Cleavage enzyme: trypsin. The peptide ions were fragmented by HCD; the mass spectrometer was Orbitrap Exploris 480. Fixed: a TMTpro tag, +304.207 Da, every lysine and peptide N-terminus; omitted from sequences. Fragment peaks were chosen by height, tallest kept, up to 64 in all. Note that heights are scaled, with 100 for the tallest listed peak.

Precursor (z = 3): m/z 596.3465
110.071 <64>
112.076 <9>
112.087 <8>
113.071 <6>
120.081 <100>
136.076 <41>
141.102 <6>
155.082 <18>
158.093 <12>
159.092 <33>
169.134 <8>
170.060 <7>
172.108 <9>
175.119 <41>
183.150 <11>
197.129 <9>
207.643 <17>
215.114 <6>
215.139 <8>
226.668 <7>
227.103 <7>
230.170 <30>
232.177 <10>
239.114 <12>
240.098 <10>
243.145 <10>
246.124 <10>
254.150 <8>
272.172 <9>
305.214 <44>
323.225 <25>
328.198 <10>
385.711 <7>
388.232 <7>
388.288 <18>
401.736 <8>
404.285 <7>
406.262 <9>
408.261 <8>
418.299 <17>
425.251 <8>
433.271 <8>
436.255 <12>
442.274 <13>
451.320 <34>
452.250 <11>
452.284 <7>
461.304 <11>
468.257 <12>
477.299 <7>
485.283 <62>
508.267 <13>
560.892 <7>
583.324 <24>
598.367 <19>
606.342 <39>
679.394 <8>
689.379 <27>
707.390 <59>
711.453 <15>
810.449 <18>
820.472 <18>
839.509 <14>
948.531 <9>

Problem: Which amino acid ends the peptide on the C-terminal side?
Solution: The residue is arginine (R).

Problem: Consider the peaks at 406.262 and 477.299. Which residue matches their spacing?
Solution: The distance between the peaks is 71.037, which fits the residue mass of alanine (A), 71.037.

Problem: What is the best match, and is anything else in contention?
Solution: TAETLQQLLPGVGR (0.99)

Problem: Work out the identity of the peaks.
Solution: 485.283 is y5; 707.390 is b4; 305.214 is tag ion; 175.119 is y1; 606.342 is b3; 689.379 is b4-H2O; 598.367 is y6; 820.472 is b5; 711.453 is y7; 839.509 is y8; 468.257 is y5-NH3; 158.093 is y1-NH3; 243.145 is y5^2+; 406.262 is b1; 948.531 is b6; 254.150 is int. PGV; 679.394 is a4; 112.087 is imm R-NH3; 388.232 is y4; 477.299 is b2; 452.284 is int. QLLP; 215.114 is y2-NH3

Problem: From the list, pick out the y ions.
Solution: y1, y4, y5, y6, y7 and y8.

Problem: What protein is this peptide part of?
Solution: Adenine DNA glycosylase (MUTYH, Q9UIF7), residues 201 to 214.

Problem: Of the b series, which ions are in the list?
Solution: b1, b2, b3, b4, b5 and b6.